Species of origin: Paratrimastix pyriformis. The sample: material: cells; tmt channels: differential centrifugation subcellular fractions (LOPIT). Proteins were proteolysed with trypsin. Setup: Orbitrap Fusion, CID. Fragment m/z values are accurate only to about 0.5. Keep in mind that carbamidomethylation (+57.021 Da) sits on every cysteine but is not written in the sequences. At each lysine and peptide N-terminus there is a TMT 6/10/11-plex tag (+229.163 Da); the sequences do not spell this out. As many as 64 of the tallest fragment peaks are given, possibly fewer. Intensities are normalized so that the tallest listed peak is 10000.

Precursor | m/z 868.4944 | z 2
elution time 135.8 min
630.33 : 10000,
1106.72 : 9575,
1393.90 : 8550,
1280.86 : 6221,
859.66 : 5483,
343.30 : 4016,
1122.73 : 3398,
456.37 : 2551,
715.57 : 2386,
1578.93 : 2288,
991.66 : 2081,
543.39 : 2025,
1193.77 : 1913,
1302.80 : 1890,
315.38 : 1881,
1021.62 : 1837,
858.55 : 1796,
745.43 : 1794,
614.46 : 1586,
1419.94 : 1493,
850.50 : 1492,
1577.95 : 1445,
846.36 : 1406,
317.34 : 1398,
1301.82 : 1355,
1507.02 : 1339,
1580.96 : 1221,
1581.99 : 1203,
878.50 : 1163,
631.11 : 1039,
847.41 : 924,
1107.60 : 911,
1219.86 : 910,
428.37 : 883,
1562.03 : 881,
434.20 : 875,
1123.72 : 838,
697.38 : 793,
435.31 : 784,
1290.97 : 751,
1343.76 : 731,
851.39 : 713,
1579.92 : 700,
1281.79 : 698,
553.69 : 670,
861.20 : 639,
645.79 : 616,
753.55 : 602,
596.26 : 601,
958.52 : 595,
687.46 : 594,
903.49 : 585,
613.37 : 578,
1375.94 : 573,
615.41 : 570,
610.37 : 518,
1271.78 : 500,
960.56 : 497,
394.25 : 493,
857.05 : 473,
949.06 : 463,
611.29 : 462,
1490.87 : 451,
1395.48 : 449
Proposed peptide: ILSATYLDLAEAAR [99%]
Modified residues: only the fixed ones
Chemical formula: C75[13C]4H131N18[15N]O24
Theoretical neutral mass: 1734.9719 Da
Mass error: +1.4 ppm
Share of listed intensity explained: 75%
Source protein: Cilia- and flagella-associated protein 44 (PAPYR_294, A0ABQ8UVC0)
Organism: Paratrimastix pyriformis
Peak labels:
  315.38 a1
  317.34 y3
  343.30 b1
  428.37 a2 or y4-H2O
  456.37 b2
  543.39 b3
  613.37 y6-NH3
  614.46 b4
  615.41 b4 isotope
  630.33 y6
  687.46 a5
  715.57 b5
  745.43 y7
  850.50 a6
  858.55 y8
  859.66 precursor-H2O^2+
  878.50 b6
  991.66 b7
  1021.62 y9
  1106.72 b8
  1107.60 b8 isotope
  1122.73 y10
  1123.72 y10 isotope
  1193.77 y11
  1219.86 b9
  1280.86 y12
  1281.79 y12 isotope
  1290.97 b10
  1375.94 y13-H2O
  1393.90 y13
  1419.94 b11
  1490.87 b12
  1562.03 b13